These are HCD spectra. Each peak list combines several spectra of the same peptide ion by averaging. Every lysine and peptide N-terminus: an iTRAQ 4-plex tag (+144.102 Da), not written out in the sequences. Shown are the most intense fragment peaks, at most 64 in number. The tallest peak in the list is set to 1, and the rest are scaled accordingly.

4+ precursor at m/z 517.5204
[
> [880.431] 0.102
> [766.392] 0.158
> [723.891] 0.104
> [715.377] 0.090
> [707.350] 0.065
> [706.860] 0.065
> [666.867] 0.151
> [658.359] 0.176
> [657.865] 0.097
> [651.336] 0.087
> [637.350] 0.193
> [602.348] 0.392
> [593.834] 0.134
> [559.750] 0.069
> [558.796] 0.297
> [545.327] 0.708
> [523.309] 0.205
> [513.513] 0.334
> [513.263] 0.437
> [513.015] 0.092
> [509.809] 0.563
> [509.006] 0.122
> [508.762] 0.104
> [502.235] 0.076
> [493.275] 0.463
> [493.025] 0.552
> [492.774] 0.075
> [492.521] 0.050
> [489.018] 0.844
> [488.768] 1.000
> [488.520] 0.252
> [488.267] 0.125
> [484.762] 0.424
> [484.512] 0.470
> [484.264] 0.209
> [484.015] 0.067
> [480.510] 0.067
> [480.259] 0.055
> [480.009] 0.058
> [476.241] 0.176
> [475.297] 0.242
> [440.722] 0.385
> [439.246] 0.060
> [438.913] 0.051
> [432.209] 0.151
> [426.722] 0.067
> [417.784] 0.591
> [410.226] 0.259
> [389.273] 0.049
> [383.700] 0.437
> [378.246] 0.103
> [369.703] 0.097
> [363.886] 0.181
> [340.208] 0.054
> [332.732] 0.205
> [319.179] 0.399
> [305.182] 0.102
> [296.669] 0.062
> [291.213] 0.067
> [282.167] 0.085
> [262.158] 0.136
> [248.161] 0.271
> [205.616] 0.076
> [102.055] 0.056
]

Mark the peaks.
y1 (291.213) | y3++ (332.732) | y4++ (389.273) | y5++ (417.784) | y6++ (475.297) | y7++ (558.796) | y9++ (651.336) | b1 (282.167) | b2 (410.226) | b2++ (205.616) | b3 (523.309) | b3++ (262.158) | b4 (637.350) | b4++ (319.179) | b5 (766.392) | b5++ (383.700) | b6 (880.431) | b6++ (440.722) | b7++ (476.241) | y7-H3PO4++ (509.809) | y8-H3PO4++ (545.327) | y9-H3PO4++ (602.348) | y10-H3PO4++ (666.867) | y10-NH3++ (707.350) | y11-H3PO4++ (723.891) | b6-NH3++ (432.209) | precursor-H3PO4++++ (493.025) | precursor-H2O++++ (513.015) | precursor-NH3++++ (513.263) | E immonium (102.055) | precursor-H3PO4++++ isotope (493.275) | precursor-NH3++++ isotope (513.513)

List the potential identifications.
HQLNENAS(+79.97)DGITKK
Certainty: 0.99
Other contenders: none

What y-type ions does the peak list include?
y1, y3, y4, y5, y6, y7 and y9.